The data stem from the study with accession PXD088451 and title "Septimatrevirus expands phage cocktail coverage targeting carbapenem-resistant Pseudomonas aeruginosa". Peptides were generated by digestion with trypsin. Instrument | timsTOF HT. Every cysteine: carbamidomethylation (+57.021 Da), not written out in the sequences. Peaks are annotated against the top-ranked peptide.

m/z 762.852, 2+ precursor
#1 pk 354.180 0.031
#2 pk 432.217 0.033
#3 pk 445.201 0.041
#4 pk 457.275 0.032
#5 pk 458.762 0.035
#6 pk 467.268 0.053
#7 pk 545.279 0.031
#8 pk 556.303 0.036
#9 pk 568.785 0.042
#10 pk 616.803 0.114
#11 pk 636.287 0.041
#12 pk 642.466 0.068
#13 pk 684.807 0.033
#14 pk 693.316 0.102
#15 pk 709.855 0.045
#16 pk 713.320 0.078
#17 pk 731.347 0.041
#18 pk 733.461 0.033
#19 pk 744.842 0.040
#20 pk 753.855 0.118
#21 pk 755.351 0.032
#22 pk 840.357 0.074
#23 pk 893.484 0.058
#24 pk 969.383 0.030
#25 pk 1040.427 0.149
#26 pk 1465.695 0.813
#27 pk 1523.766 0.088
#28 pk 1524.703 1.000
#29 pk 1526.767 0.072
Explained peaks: 354.180 b4-H2O, 467.268 b5-H2O, 556.303 b6, 636.287 y6, 684.807 y13^2+, 693.316 y7, 713.320 y14^2+, 753.855 parent-H2O^2+, 840.357 y8, 969.383 y9, 1040.427 y10, 1524.703 parent
Ranking:
1. VGQSIAEM[Oxidation]GSTGTDR, 0.99
Modified residues: oxidation on M8 | Backbone bonds with an ion: 7 of 14 | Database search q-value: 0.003 | Measured neutral mass: 1523.689 Da